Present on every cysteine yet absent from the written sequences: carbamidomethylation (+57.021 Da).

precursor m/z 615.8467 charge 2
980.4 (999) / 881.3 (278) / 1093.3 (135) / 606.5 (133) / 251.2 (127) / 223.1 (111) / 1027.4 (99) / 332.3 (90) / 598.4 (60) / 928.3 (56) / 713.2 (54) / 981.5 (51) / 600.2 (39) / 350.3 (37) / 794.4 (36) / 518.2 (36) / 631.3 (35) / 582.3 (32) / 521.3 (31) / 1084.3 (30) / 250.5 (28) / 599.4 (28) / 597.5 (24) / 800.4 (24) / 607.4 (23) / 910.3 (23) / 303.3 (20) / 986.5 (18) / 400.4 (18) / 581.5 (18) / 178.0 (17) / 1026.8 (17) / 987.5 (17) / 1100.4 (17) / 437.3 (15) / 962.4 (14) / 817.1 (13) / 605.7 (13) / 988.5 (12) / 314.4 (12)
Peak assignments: 980.4 (y9+); 881.3 (y8+); 1093.3 (y10+); 606.5 (parent-H2O++); 251.2 (b2+); 223.1 (a2+); 1027.4 (b9+); 332.3 (b3-H2O+); 928.3 (b8+); 713.2 (b6+); 981.5 (y9+ 13C); 600.2 (b5+); 350.3 (b3+); 794.4 (y7+); 518.2 (y5+); 631.3 (y6+); 582.3 (b5-H2O+); 1084.3 (b10+); 250.5 (y5-H2O++); 800.4 (b7+); 910.3 (b8-H2O+); 303.3 (y3+)
Best hit: HIVSYLSQVGK, 0.99
PTMs: none
Molecular formula: C56H91N15O16
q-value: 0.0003
Species: Akkermansia muciniphila
Residues whose order the peaks leave open: none

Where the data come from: The sample material stems from Akkermansia muciniphila ATCC BAA-835. Protease: trypsin. The instrument was LTQ Orbitrap, and the fragmentation method was CID. Fragment m/z values are accurate only to about 0.5.